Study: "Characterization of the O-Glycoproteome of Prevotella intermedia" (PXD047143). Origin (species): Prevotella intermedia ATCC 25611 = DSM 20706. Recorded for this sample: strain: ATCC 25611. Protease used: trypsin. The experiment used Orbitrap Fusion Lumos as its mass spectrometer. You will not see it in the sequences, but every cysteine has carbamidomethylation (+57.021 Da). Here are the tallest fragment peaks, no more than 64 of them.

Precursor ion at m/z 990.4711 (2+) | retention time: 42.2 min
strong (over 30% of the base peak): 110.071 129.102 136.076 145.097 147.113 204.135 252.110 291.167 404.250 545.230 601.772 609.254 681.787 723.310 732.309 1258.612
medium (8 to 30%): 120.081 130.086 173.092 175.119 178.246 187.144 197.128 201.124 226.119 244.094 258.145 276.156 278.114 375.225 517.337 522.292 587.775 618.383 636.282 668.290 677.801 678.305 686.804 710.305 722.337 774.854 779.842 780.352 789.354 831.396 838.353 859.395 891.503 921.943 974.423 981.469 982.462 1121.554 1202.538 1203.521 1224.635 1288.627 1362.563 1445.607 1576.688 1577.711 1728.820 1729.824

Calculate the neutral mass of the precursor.
Take the m/z, subtract 1.00728, multiply what remains by 2, and you get 1978.928 Da.

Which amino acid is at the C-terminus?
Lysine, written K.

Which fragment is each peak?
imm H at 110.071, y1-H2O at 129.102, y1-NH3 at 130.086, y1 at 147.113, int(LS) at 201.124, y2 at 204.135, b2 at 252.110, int(LSG) at 258.145, y3 at 291.167, y4 at 404.250, y5 at 517.337, b10++ at 545.230, b11++ at 601.772, b6 at 609.254, y6 at 618.383, b12++ at 681.787, b7 at 722.337, b13-H2O++ at 723.310, b13++ at 732.309, b14-H2O++ at 779.842, b8 at 859.395, y8 at 891.503, y17++ at 921.943, b9 at 974.423, prec-H2O++ at 981.469, y10 at 1121.554, b11 at 1202.538, y11 at 1258.612, b12 at 1362.563, b13-H2O at 1445.607, b14 at 1576.688

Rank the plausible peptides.
#1 HNGGGWLHDDLCTLLSGK	firm, 99%